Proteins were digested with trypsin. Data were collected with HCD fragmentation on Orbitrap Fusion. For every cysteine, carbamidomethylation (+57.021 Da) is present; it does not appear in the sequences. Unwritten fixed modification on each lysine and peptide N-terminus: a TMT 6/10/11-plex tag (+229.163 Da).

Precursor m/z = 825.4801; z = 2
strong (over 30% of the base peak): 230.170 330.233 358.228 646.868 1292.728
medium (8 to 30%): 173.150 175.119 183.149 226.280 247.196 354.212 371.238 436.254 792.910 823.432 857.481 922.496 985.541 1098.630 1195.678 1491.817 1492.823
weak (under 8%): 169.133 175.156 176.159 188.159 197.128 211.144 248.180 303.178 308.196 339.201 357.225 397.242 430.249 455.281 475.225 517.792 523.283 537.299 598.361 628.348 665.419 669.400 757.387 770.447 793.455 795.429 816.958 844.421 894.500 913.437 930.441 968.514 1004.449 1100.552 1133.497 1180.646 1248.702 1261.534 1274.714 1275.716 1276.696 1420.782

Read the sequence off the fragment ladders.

Given a precursor m/z of 825.4801 and a charge of 2+, the neutral mass equals 1648.946 Da.

From a start of water plus a proton (19.018), the y ions read from the C-terminal end:
y1 175.119: +156.101 = R
y3 371.238: +196.119 = a gap, perhaps P + V
y ion 598.361: +227.123 = a gap, perhaps A + R, or L/I + N, or Q + V
y ion 669.400: +71.039 = A
y ion 770.447: +101.047 = T
y ion 857.481: +87.034 = S
y ion 985.541: +128.060 = Q
y ion 1098.630: +113.089 = L/I
y ion 1195.678: +97.048 = P
y ion 1292.728: +97.050 = P
Step from the last y ion to MH+: 357.22 = Q with the terminal +229.16

b series from the N-terminal end, starting value H+ (1.007):
b1 358.228: +357.221 = Q with the terminal +229.16
b2 455.281: +97.053 = P
b4 665.419: +210.138 = a gap, perhaps L/I + P
b ion 1180.646: +515.227 = residues not identified by this step

Between the cleavages of b 1180.646 and y 598.361, by the precursor mass: 128.05 = a gap, perhaps Q, or A + G
Between the cleavages of b 1180.646 and y 371.238, by the precursor mass: 99.08 = V

That gives QPPLQSTA<gap 128.05>V<gap 196.119>R; these steps do not settle the rest. Read L as L or I.

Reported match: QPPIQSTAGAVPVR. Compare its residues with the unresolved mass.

128.05: GA, 128.059 by calculation
196.119: PV, 196.121 by calculation
Whole peptide: calculated 1648.946 Da, measured 1648.946.

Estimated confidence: 0.99
Peak labels: 169.133 [int VP-CO], 175.119 [y1], 183.149 [int PI-CO], 197.128 [int VP], 211.144 [int PI], 230.170 [cleaved tag], 308.196 [int PPI], 330.233 [a1], 339.201 [int PIQ], 354.212 [y3-NH3], 358.228 [b1], 371.238 [y3], 436.254 [int PPIQ], 455.281 [b2], 523.283 [int PPIQS], 598.361 [y6], 646.868 [y13^2], 665.419 [b4], 669.400 [y7], 770.447 [y8], 816.958 [parent-NH3^2], 857.481 [y9], 968.514 [y10-NH3], 985.541 [y10], 1098.630 [y11], 1180.646 [b10], 1195.678 [y12], 1274.714 [y13-H2O], 1275.716 [y13-NH3], 1292.728 [y13]